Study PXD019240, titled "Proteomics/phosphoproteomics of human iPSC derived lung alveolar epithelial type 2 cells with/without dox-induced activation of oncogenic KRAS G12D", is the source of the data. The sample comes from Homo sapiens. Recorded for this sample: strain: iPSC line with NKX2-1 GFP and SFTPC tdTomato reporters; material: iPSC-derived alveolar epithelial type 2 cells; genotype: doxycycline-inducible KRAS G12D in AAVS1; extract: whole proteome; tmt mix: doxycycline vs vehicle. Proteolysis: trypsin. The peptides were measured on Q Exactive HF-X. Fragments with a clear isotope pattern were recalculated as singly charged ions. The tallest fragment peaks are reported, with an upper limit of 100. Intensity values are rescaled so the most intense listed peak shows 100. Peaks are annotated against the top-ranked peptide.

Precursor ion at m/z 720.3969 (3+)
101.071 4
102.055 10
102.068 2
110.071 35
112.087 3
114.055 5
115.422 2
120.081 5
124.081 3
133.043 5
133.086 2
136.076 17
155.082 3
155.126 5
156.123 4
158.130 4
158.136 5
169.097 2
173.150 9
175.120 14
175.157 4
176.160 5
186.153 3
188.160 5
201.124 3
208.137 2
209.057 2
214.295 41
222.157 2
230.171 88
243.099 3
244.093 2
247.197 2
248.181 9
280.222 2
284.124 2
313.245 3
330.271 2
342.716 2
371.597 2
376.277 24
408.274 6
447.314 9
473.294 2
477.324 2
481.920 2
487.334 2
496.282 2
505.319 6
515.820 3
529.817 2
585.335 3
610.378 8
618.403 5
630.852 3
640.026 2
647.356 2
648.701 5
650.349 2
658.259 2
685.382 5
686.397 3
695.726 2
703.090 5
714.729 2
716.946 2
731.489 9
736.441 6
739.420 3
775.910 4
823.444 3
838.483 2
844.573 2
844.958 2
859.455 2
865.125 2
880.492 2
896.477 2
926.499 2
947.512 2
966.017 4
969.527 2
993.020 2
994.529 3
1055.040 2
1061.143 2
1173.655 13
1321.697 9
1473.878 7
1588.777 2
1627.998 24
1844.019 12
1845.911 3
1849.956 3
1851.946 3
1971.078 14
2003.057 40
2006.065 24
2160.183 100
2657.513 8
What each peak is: 376.28 y_1 | 447.31 y_2 | 610.38 y_3 | 739.42 y_4 | 838.48 y_5 | 1628.00 y_9 | 114.06 b_1 | 243.10 b_2 | 1321.70 b_9 | 714.73 precursor-NH3+++ | 102.06 imm(E) | 112.09 imm(R-NH3) | 136.08 imm(Y) | 230.17 whole tag
ID: [Acetyl]-AESSDK[TMT6plex]LYRVEYAK[TMT6plex] - good, 90%
Molecular formula: C91[13C]8H157N21[15N]2O30
Calculated monoisotopic mass: 2158.1676 Da
Precursor error: +0.6 ppm
Explained intensity: 28%
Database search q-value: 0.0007
Species: Homo sapiens
Order not fixed by the main ion series: S3-D5, K6-R9